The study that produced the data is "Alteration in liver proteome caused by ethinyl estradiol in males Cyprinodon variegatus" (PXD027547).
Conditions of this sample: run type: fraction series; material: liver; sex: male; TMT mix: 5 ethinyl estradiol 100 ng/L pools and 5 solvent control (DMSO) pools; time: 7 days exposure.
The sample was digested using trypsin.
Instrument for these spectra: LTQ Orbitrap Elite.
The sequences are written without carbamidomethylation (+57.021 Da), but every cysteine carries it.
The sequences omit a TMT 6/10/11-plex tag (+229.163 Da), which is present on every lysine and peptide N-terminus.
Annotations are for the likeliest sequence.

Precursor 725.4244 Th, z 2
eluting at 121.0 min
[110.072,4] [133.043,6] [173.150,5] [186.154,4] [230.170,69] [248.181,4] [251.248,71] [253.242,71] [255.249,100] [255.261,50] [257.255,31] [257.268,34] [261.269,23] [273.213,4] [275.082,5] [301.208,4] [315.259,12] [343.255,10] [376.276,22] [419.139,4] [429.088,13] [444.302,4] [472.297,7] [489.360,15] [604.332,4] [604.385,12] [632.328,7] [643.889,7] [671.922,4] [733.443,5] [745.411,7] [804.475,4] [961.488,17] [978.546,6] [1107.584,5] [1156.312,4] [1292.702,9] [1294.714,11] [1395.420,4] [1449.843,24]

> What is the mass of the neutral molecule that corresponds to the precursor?
Applying (m/z − 1.00728) × 2 yields 1448.834 Da.

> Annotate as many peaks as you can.
133.043 [imm(C(cam))] | 230.170 [intact tag] | 315.259 [a1] | 343.255 [b1] | 376.276 [y1] | 444.302 [a2] | 472.297 [b2] | 489.360 [y2] | 604.332 [a3] | 604.385 [y3] | 632.328 [b3] | 745.411 [b4] | 961.488 [b6] | 978.546 [y6] | 1107.584 [y7] | 1449.843 [p]

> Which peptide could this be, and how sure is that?
IECLTDIK
Estimated confidence: secure

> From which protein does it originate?
phosphatidate phosphatase (A0A3Q2GIC8), residues 839 to 846; number of other genes with the same peptide: 6.

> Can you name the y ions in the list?
y1, y2, y3, y6 and y7.

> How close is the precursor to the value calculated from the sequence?
Computed m/z 725.4230, giving +1.9 ppm error.

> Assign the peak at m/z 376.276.
The ion at m/z 376.276 is y1, corresponding to the last residue (K), charge 1+.